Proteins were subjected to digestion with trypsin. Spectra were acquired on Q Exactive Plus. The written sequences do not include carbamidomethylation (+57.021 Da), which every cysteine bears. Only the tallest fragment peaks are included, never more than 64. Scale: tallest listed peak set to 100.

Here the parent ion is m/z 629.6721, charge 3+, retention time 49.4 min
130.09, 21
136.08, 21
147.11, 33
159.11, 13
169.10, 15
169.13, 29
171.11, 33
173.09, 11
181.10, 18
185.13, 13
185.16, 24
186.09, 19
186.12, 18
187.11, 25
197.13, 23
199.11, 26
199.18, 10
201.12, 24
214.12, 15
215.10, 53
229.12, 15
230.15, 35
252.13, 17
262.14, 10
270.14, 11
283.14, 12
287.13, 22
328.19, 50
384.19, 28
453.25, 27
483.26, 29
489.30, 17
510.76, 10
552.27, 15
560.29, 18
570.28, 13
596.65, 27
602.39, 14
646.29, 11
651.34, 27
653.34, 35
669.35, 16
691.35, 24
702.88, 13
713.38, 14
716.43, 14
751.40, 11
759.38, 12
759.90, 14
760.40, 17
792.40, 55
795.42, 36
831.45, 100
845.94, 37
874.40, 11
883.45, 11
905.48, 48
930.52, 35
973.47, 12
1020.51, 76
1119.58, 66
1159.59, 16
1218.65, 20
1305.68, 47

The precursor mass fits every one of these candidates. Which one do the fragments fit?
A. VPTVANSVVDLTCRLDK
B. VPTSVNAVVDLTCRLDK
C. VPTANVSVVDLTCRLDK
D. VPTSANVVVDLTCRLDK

Best fit: C
Number of matched b and y ions: 17 for A, 15 for B, 19 for C and 16 for D.

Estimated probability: 99%
Identified fragments:
ion	m/z
y1	147.11
y2	262.14
y5	691.35
y6	792.40
y7	905.48
y7++	453.25
y8	1020.51
y8++	510.76
y9	1119.58
y9++	560.29
y10	1218.65
y11	1305.68
y11++	653.34
y12++	702.88
y13++	759.90
y14++	795.42
y15++	845.94
y16+++	596.65
b2	197.13
b7	669.35
y1-NH3	130.09
b7-H2O	651.34
b8-NH3	751.40
a2	169.13
internal VS-CO	159.11
internal VS-H2O	169.10
internal PT-CO	171.11
internal TA	173.09
internal PT-H2O	181.10
internal AN	186.09
internal NV-CO	186.12
internal VS	187.11
internal PT	199.11
internal DL-CO	201.12
internal NV	214.12
internal DL	229.12
internal PTA-H2O	252.13
internal PTA	270.14
internal TAN	287.13
internal PTAN	384.19
internal PTANVS	570.28
y13++ isotope	760.40
Likely co-fragmented peptide: VDLVNNLGTIAK (2+), giving b2 215.10, b3 328.19, y5 489.30, y6 602.39, y7 716.43